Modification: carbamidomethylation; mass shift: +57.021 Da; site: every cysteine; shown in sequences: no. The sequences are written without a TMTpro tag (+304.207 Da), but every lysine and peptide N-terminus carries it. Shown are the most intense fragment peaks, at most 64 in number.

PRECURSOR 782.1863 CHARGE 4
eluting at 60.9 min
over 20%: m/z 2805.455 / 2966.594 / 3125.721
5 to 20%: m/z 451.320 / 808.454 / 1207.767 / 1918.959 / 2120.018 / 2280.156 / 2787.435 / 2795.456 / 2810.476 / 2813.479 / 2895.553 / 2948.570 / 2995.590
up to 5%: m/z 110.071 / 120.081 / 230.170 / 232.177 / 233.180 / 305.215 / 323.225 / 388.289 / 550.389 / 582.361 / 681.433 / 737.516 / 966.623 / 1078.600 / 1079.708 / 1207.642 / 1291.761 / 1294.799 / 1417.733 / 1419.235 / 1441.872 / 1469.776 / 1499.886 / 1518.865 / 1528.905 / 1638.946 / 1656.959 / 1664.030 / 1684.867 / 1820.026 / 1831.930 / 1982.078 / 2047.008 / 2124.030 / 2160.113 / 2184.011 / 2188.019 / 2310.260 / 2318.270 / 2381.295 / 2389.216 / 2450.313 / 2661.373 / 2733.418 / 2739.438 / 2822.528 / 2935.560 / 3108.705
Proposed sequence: KTQLQSFSQYVENRPEMK, confident, 99%
Mass error: +0.0 ppm; Matched intensity: 35%; Cleavages seen: 14 of 17; Order taken from the database: T2-Q3, N13-R14, P15-E16
Ions assigned: 3125.721 is precursor; 451.320 is y1; 1918.959 is y13; 1207.767 is b5; 808.454 is y4; 1078.600 is y6; 966.623 is b3; 1684.867 is y11; 1831.930 is y12; 2160.113 is y15; 1079.708 is b4; 1294.799 is b6; 2047.008 is y14; 1656.959 is b9; 120.081 is imm. F; 2389.216 is y17; 305.215 is intact tag; 1820.026 is b10; 1528.905 is b8; 1469.776 is y9; 2318.270 is b14; 737.516 is b1; 1441.872 is b7; 1207.642 is y7; 1638.946 is b9-H2O; 582.361 is y2

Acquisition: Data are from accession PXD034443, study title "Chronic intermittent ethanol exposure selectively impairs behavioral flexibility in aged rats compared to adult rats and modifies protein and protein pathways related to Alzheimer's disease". The sample comes from Rattus norvegicus. Digestion of the proteins employed trypsin. Spectra were acquired on Q Exactive HF.